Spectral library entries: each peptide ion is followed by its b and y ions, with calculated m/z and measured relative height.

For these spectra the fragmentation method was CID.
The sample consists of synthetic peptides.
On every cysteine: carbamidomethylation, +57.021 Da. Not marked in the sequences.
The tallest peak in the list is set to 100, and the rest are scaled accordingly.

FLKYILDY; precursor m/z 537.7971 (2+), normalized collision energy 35
182.081	39	y1
261.160	31	b2
297.108	62	y2
389.255	8	b3
410.192	24	y3
447.260	49	b7(2+)
523.276	4	y4
552.318	5	b4
665.402	39	b5
686.340	18	y5
778.486	93	b6
814.435	92	y6
893.513	100	b7
927.519	4	y7

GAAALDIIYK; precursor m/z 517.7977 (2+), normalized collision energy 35
147.113	1	y1
200.103	21	b3
271.140	36	b4
310.176	35	y2
382.731	1	y6(2+)
384.224	45	b5
418.250	1	y7(2+)
423.260	13	y3
453.768	68	y8(2+)
489.287	19	y9(2+)
499.251	7	b6
536.344	10	y4
612.335	11	b7
651.371	83	y5
725.419	34	b8
764.455	100	y6
835.492	42	y7
888.483	17	b9
906.529	29	y8

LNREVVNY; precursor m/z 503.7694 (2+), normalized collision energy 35
182.081	17	y1
228.134	2	b2
296.124	49	y2
356.211	4	b6(2+)
384.235	5	b3
390.206	1	y6(2+)
395.193	22	y3
413.233	53	b7(2+)
494.261	13	y4
513.278	4	b4
612.346	42	b5
623.304	1	y5
711.415	100	b6
779.405	4	y6
825.458	35	b7
893.448	1	y7

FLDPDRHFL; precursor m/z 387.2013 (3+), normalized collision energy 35
132.102	4	y1
261.160	15	b2
279.170	6	y2
286.669	10	y4(2+)
344.182	2	y5(2+)
372.687	6	b6(2+)
376.187	25	b3
392.709	31	y6(2+)
416.229	2	y3
441.217	13	b7(2+)
450.222	100	y7(2+)
506.764	44	y8(2+)
514.751	9	b8(2+)
572.330	2	y4
588.266	2	b5

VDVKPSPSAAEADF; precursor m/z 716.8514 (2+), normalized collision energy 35
281.113	10	y2
314.171	10	b3
352.150	7	y3
405.721	2	b8(2+)
441.240	3	b9(2+)
442.266	10	b4
476.759	6	b10(2+)
481.193	9	y4
539.319	2	b5
541.280	23	b11(2+)
552.230	12	y5
560.269	5	y11(2+)
576.798	14	b12(2+)
609.804	18	y12(2+)
623.267	6	y6
626.351	15	b6
634.312	100	b13(2+)
667.317	7	y13(2+)
807.352	14	y8
810.436	11	b8
881.473	33	b9
894.384	3	y9
952.510	39	b10
991.437	56	y10
1081.552	30	b11
1119.532	13	y11
1152.589	27	b12
1218.600	2	y12
1267.616	4	b13

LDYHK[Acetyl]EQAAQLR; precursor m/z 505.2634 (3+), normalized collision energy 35
175.119	3	y1
229.118	12	b2
244.153	4	y4(2+)
279.672	3	y5(2+)
288.203	10	y2
343.701	9	y6(2+)
350.177	1	b5(2+)
392.182	1	b3
414.698	14	b6(2+)
416.262	37	y3
478.727	89	b7(2+)
487.299	100	y4
493.275	36	y8(2+)
514.246	15	b8(2+)
529.241	3	b4
549.764	8	b9(2+)
558.336	76	y5
561.804	6	y9(2+)
613.794	7	b10(2+)
643.336	45	y10(2+)
670.336	4	b11(2+)
686.394	14	y6
699.346	5	b5
700.849	29	y11(2+)
815.437	2	y7
828.389	16	b6
956.447	6	b7
985.543	3	y8
1027.484	3	b8

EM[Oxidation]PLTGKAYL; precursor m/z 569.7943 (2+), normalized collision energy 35
276.163	3	y5(2+)
277.085	8	b2
295.165	3	y2
366.202	5	y3
383.229	2	y7(2+)
387.197	1	b7(2+)
422.715	2	b8(2+)
431.755	21	y8(2+)
487.222	6	b4
494.297	4	y4
504.247	11	b9(2+)
505.273	4	y9(2+)
551.319	100	y5
588.270	2	b5
645.291	2	b6
652.366	16	y6
765.451	5	y7
844.423	2	b8
862.503	20	y8
1007.487	1	b9

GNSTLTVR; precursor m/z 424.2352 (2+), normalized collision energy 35
172.072	43	b2
175.119	14	y1
259.104	29	b3
274.187	14	y2
375.235	100	y3
395.725	43	y7(2+)
473.235	29	b5
488.319	86	y4
589.367	57	y5
676.399	86	y6

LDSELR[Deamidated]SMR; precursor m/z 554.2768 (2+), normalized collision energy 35
175.119	7	y1
229.118	24	b2
306.159	16	y2
316.150	6	b3
332.184	4	y5(2+)
393.191	100	y3
440.221	24	y7(2+)
445.193	22	b4
497.735	4	y8(2+)
550.277	1	y4
558.277	6	b5
663.361	42	y5
715.362	23	b6
792.403	12	y6
802.394	4	b7
879.435	66	y7
933.435	6	b8
994.462	9	y8